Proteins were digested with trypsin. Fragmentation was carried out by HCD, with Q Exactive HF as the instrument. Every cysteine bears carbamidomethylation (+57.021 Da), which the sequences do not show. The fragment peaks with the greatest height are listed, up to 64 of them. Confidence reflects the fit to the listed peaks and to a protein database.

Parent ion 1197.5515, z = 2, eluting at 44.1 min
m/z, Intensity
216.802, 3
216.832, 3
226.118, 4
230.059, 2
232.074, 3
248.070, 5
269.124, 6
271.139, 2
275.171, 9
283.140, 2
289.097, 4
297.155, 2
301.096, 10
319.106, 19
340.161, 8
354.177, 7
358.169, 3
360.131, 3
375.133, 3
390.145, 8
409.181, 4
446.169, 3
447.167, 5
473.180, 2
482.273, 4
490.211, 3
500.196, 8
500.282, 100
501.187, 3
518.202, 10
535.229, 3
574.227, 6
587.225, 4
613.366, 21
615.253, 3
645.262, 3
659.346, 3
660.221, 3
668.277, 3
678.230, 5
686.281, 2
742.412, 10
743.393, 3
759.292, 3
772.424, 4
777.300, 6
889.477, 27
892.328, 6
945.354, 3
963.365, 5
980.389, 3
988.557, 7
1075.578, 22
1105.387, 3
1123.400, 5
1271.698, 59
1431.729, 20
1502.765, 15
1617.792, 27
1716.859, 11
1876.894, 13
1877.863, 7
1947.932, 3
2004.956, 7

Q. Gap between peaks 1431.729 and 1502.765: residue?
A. A gap of 71.036 fits alanine (A), residue mass 71.037.

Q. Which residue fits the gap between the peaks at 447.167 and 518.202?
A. Difference 71.035, in line with alanine (A) (residue mass 71.037).

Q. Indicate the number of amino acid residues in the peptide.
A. It contains 23 residues.

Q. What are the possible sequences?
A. CSAAGACVDACPVSVFELPQGAK
Probability: 0.99
Runners-up: nothing close

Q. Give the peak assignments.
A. 226.12 is internal-PQ; 230.06 is b2-H2O; 232.07 is internal-AC; 248.07 is b2; 271.14 is internal-AAGA; 275.17 is y3; 283.14 is internal-PQG; 289.10 is internal-GAC; 301.10 is b3-H2O; 319.11 is b3; 354.18 is internal-PQGA; 360.13 is internal-AGAC; 375.13 is internal-CVD; 390.15 is b4; 446.17 is internal-ACVD; 447.17 is b5; 490.21 is a6; 500.20 is b6-H2O; 500.28 is y5; 518.20 is b6; 613.37 is y6; 660.22 is b7-H2O; 678.23 is b7; 742.41 is y7; 759.29 is b8-H2O; 777.30 is b8; 889.48 is y8; 892.33 is b9; 945.35 is b10-H2O; 963.37 is b10; 1075.58 is y10; 1105.39 is b11-H2O; 1123.40 is b11; 1271.70 is y12; 1431.73 is y13; 1502.77 is y14; 1617.79 is y15; 1716.86 is y16; 1876.89 is y17; 1947.93 is y18; 2004.96 is y19

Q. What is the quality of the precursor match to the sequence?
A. Calculation gives m/z 1197.5480, hence an error of +2.9 ppm.

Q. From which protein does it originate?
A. 4Fe-4S binding domain family protein (QR46_1990, A0A132NVB7), residues 10 to 32.